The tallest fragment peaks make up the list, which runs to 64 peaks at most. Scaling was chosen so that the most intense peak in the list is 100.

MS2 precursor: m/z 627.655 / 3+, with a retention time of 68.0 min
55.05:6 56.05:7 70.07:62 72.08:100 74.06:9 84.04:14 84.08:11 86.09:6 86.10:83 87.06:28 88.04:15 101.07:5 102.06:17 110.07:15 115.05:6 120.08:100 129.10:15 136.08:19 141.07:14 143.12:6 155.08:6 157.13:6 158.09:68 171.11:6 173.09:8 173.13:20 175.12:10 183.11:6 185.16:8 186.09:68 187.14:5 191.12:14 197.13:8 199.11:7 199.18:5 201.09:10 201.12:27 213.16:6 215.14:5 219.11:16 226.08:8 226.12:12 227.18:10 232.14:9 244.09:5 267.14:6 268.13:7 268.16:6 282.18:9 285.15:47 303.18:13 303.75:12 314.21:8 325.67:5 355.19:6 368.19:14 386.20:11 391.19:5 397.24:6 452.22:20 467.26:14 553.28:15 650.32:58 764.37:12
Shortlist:
  NAVTVLTAFAENPTGYGR, probability 99%
Elemental formula: C83H129N23O27
Explained intensity: 84%
Bonds covered: 9 of 17
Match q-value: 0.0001
Protein: Bifunctional protein GlmU (glmU, A0ABN9YRC3)
Position in protein: 124-141
Protein's organism: Fructobacillus tropaeoli
Measured neutral mass: 1879.943 Da
Residues the ladder does not order: N1-A2, V5-E11, G15-Y16
Fragment annotation: 120.08 -> Imm-F | 72.08 -> Imm-V | 86.10 -> Imm-L/I | 158.09 -> a2 | 186.09 -> b2 | 70.07 -> Imm-P | 650.32 -> y6 | 285.15 -> b3 | 87.06 -> a1 | 201.12 -> int(VT) | 452.22 -> y4 | 173.13 -> int(VT-CO) | 136.08 -> Imm-Y | 102.06 -> Imm-E | 219.11 -> int(AF) | 553.28 -> y5 | 191.12 -> int(AF-CO) | 368.19 -> b4-H2O | 467.26 -> b5-H2O | 84.04 -> Imm-E-H2O | 764.37 -> y7 | 386.20 -> b4 | 175.12 -> y1 | 201.09 -> int(AE) | 232.14 -> y2 | 74.06 -> Imm-T | 314.21 -> int(TVL) | 226.08 -> int(EN-H2O) | 197.13 -> int(LT-H2O) | 173.09 -> int(TA) | 185.16 -> int(VL-CO) | 268.13 -> b3-NH3 | 199.11 -> int(PT) | 143.12 -> int(AV-CO) | 155.08 -> int(TA-H2O) | 213.16 -> int(VL) | 171.11 -> int(AV) | 183.11 -> int(VT-H2O) | 267.14 -> b3-H2O | 244.09 -> int(EN) | 215.14 -> int(LT) | 325.67 -> y6 2+ | 391.19 -> int(TAFA) | 187.14 -> int(LT-CO)

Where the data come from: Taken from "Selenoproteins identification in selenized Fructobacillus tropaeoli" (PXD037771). The specimen is from Fructobacillus tropaeoli. The study examines how the lactic acid bacterium Fructobacillus tropaeoli CRL 2034 makes selenoproteins. Cells were grown with 0 or 5 ppm selenium, and their cell-free extracts were separated by size-exclusion chromatography with selenium detection by ICP-MS. The main selenium peak was then digested and analysed by shotgun proteomics. Recorded for this sample: strain: CRL 2034; material: cell-free extract; medium: MRSf; time: 24 h growth; extract: size-exclusion chromatography selenium peak fraction, trypsin digest. Cleaved with trypsin. Instrument and fragmentation method: Q Exactive HF, HCD.